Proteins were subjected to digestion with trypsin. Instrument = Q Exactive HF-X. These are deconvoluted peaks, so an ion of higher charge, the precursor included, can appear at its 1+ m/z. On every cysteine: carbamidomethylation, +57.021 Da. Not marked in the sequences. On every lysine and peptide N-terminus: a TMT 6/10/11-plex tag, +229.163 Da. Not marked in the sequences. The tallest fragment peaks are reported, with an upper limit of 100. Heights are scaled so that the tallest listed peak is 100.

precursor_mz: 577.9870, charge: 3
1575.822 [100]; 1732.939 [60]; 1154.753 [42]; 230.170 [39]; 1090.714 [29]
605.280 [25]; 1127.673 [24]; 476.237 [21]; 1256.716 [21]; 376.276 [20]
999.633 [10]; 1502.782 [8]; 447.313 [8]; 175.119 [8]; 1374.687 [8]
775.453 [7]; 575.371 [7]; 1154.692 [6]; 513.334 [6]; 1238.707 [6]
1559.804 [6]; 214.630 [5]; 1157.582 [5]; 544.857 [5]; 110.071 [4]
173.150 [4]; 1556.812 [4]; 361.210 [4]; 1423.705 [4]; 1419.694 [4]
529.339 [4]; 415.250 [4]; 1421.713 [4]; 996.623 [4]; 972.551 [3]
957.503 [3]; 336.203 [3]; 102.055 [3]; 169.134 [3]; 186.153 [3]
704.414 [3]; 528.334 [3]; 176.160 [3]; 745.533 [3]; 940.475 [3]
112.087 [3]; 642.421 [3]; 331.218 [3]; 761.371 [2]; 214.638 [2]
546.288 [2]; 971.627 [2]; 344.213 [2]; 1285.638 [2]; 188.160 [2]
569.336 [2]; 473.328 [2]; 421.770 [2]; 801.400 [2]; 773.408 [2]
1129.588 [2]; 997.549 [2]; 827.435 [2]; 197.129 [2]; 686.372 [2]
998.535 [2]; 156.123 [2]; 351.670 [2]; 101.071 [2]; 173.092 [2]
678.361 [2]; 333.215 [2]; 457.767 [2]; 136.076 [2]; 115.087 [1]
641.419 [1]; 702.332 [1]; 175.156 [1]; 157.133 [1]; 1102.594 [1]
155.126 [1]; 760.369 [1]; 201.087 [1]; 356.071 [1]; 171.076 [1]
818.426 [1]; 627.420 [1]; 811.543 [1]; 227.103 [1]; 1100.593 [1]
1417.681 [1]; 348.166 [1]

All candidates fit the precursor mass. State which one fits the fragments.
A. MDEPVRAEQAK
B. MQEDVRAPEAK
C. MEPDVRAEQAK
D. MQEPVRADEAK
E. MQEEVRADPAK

A; MDEPVRAEQAK. Matching the b and y ions to the spectrum gives 16 for A, 6 for B, 12 for C, 5 for D and 5 for E.

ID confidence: almost certain, 99%
Peak identities: 101.071 is Q immonium; 102.055 is E immonium; 112.087 is R-NH3 immonium; 230.170 is cleaved tag; 333.215 is a1; 361.210 is b1; 376.276 is y1; 447.313 is y2; 457.767 is y6-NH3++; 476.237 is b2; 575.371 is y3; 605.280 is b3; 686.372 is y10++; 702.332 is b4; 704.414 is y4; 773.408 is a5; 775.453 is y5; 801.400 is b5; 940.475 is b6-NH3; 957.503 is b6; 1127.673 is y8; 1129.588 is a8; 1157.582 is b8; 1238.707 is y9-H2O; 1256.716 is y9; 1285.638 is b9